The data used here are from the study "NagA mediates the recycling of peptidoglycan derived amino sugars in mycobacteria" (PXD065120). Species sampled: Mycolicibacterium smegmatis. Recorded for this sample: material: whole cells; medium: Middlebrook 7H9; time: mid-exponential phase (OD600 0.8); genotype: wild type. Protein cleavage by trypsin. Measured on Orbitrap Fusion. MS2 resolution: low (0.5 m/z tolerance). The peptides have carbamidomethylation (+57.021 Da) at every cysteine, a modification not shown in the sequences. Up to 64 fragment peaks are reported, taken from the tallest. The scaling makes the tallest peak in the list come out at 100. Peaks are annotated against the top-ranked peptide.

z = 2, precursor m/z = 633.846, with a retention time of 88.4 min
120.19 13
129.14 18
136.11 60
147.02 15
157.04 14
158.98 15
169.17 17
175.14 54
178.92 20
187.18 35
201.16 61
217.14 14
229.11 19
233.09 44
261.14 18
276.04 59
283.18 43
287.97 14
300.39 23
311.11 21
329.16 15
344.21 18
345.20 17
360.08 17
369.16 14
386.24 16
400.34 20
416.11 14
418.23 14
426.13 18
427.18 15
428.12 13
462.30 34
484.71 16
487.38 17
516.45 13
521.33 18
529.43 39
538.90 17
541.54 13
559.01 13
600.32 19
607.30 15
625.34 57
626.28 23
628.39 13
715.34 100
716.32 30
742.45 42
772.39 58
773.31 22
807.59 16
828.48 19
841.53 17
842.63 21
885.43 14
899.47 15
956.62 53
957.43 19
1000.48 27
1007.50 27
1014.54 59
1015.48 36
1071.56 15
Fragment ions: 175.14 -> y1+, 345.20 -> y3+, 529.43 -> y5+, 628.39 -> y6+, 742.45 -> y7+, 841.53 -> y8+, 956.62 -> y9+, 311.11 -> b2+, 426.13 -> b3+, 157.04 -> y1-H2O+, 283.18 -> a2+, 120.19 -> Imm-F, 957.43 -> y9+ iso1
Proposed sequence: YFDVNVLAAVR (99%)
Mods: none
Theoretical neutral mass: 1265.6768 Da
Explained intensity: 22%
Bonds covered: 7 of 10
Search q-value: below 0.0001
Organism: Mycolicibacterium smegmatis
Observed mass: 1265.677 Da